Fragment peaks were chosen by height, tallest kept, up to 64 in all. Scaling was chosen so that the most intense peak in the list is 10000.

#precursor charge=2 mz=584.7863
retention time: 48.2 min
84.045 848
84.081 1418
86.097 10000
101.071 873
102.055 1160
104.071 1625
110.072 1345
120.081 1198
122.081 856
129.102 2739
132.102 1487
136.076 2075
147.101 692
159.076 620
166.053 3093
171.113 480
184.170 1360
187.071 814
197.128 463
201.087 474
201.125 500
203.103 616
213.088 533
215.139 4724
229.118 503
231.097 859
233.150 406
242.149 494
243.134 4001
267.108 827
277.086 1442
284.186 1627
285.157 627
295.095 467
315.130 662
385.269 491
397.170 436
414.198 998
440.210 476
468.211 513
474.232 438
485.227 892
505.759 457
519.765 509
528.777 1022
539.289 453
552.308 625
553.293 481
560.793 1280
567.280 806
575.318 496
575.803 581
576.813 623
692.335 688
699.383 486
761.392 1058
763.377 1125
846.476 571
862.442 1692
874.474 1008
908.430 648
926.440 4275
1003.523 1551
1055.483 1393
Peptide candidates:
1. IEYARQLEM(ox)	very strong
Elemental formula: C50H81N13O17S
Calculated mass: 1167.5594 Da
Bond coverage: 7 of 8
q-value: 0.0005
Protein: 26S proteasome non-ATPase regulatory subunit 8 (PSMD8, P48556)
Position in protein: 340-348
Organism: Homo sapiens
Neutral mass: 1167.558 Da
Identified fragments: 84.045 [immonium E-18] | 86.097 [immonium L/I] | 101.071 [immonium Q] | 102.055 [immonium E] | 136.076 [immonium Y] | 166.053 [y1] | 215.139 [a2] | 231.097 [y2-64] | 242.149 [int QL] | 243.134 [b2] | 277.086 [y2-18] | 295.095 [y2] | 692.335 [y5] | 699.383 [y6-64] | 761.392 [b6] | 763.377 [y6] | 862.442 [y7-64] | 874.474 [b7] | 908.430 [y7-18] | 926.440 [y7] | 1003.523 [b8] | 1055.483 [y8]

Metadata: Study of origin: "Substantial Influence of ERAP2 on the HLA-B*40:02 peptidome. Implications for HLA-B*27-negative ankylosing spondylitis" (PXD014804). The sample was sourced from Homo sapiens. Experimental condition: strain: HMy2.C1R transfected with HLA-B*40:02; material: B lymphoblastoid cells; extract: HLA class I-bound peptides (W6/32 immunoaffinity, acid elution). No protease digestion was performed before the peptides were measured. Data were collected with HCD fragmentation on Q Exactive.